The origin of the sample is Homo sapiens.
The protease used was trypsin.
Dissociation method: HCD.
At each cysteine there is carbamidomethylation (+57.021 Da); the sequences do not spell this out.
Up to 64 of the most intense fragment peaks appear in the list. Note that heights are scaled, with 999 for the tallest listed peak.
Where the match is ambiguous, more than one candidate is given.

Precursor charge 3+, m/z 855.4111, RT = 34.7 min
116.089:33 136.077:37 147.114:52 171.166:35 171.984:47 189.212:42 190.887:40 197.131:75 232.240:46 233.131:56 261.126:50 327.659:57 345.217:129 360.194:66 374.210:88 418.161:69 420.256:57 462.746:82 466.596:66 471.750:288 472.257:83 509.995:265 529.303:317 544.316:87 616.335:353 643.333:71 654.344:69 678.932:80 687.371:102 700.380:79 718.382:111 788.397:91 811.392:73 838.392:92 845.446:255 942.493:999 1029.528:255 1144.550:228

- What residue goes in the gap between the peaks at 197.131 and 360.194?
  Measured gap 163.063 versus residue mass 163.063: a match to tyrosine (Y).

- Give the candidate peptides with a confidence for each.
  VPYLASSPSTSDGGTDSPGTASPSPTK
Match confidence: confident

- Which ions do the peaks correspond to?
  136.077 -> Imm-Y, 147.114 -> y1, 197.131 -> b2, 233.131 -> int(PY-CO), 261.126 -> int(PY), 345.217 -> y3, 360.194 -> b3, 374.210 -> int(PYL), 462.746 -> y10-H2O²⁺, 471.750 -> y10²⁺, 529.303 -> y5, 544.316 -> b5, 616.335 -> y6, 687.371 -> y7, 700.380 -> b7-H2O, 718.382 -> b7, 845.446 -> y9, 942.493 -> y10, 1029.528 -> y11, 1144.550 -> y12

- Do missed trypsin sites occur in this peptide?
  No site was missed.

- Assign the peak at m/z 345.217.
  m/z 345.217 = y3; the last 3 residues (PTK), charge 1+.